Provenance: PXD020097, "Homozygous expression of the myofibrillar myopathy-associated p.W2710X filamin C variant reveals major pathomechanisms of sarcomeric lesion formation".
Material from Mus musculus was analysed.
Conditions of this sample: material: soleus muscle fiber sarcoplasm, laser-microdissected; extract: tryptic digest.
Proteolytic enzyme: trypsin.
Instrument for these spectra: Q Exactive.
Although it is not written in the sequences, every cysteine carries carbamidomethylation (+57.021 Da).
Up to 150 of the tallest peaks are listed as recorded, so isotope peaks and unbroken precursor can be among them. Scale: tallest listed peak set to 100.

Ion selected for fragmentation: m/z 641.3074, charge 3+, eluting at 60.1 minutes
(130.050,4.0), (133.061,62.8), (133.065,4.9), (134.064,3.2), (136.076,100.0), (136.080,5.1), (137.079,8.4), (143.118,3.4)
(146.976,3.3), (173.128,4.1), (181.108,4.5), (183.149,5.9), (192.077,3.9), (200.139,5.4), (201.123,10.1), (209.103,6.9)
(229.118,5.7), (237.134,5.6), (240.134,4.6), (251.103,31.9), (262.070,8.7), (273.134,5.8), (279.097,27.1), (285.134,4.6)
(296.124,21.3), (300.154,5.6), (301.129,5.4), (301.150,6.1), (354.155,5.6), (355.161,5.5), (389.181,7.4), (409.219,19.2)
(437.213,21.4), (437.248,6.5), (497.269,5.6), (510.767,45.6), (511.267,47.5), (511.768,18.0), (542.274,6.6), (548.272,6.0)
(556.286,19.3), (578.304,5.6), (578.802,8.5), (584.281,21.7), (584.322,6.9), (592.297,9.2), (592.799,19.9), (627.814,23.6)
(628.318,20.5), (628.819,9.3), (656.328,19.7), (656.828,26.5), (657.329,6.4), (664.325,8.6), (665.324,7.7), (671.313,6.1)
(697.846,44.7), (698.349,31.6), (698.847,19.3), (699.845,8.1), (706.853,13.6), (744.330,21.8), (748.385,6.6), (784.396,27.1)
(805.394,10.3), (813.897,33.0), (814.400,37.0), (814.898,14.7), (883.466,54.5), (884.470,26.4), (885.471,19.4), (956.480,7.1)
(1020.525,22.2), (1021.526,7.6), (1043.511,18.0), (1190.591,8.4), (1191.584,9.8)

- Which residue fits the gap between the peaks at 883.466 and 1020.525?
  The residue mass of histidine (H) is 137.059, which matches the gap of 137.059.

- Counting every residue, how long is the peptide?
  It contains 17 residues.

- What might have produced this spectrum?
  VEAHFSLVHYAGTVDYN (secure)

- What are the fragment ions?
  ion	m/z
imm Y	136.076
y1	133.061
b8	883.466
b9++ isotope	511.267
b9++	510.767
b13-H2O++	697.846
b15++ isotope	814.400
b15++	813.897
b13-H2O++ isotope	698.349
b7	784.396
y2-NH3	279.097
b12++ isotope	656.828
b8 isotope	884.470
b11++	627.814
b9	1020.525
b5	584.281
b4	437.213
y2	296.124
b11++ isotope	628.318
b12++	656.328
b8 2nd isotope	885.471
a5	556.286
b13-H2O++ 2nd isotope	698.847
a4	409.219
b9++ 2nd isotope	511.768
b15++ 2nd isotope	814.898
b13++	706.853
a2	201.123
b11++ 2nd isotope	628.819
b10++	592.297
imm Y isotope	137.079
b9 isotope	1021.526
int(AH)	209.103
int(SLVH)	437.248
b12++ 2nd isotope	657.329
b6	671.313
int(HY-CO)	273.134
b2	229.118
int(VH)	237.134
b3	300.154
int(HY)	301.129
int(HF)	285.134
int(AH-CO)	181.108
y1 isotope	134.064

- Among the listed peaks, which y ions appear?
  y1 and y2.

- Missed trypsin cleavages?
  No site was missed.

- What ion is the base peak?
  Assignment for m/z 136.076: imm Y, i.e. the immonium ion of tyrosine.

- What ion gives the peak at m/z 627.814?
  At m/z 627.814 the ion is b11++, which denotes the first 11 residues (VEAHFSLVHYA), charge 2+.